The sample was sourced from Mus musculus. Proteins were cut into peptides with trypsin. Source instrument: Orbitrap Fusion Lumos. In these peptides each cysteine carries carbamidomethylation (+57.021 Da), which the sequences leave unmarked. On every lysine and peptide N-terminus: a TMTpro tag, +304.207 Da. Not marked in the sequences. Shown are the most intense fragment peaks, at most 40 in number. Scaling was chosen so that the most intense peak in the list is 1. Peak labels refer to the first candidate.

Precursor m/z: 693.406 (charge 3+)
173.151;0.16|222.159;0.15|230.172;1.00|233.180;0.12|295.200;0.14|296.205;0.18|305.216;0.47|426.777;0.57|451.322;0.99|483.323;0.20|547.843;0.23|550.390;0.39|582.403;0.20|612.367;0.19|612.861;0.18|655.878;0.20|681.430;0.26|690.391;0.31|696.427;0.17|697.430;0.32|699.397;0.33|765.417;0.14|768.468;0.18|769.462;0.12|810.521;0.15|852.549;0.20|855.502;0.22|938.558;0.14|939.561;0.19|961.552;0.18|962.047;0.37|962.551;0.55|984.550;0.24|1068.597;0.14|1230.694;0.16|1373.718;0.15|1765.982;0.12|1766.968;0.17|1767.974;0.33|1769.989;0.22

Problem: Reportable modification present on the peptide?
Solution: No modifications to list.

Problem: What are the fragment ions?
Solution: y1 (451.322), y2 (550.390), y3 (681.430), y4 (768.468), y5 (855.502), y6 (984.550), b2 (852.549), b2++ (426.777), b3++ (483.323), b4++ (547.843), b5++ (612.367), b6++ (655.878), b7++ (699.397), b7-H2O++ (690.391), intact tag (305.216)

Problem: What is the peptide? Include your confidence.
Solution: KDIEESSMVK
Probability correct: 0.99

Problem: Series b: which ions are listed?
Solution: b2, b3, b4, b5, b6 and b7.

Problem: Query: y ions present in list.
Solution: y1, y2, y3, y4, y5 and y6.

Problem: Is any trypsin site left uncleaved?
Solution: missed=1; after K1.

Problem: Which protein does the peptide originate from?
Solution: Neurofilament medium polypeptide (Nefm, P08553), residues 206 to 215.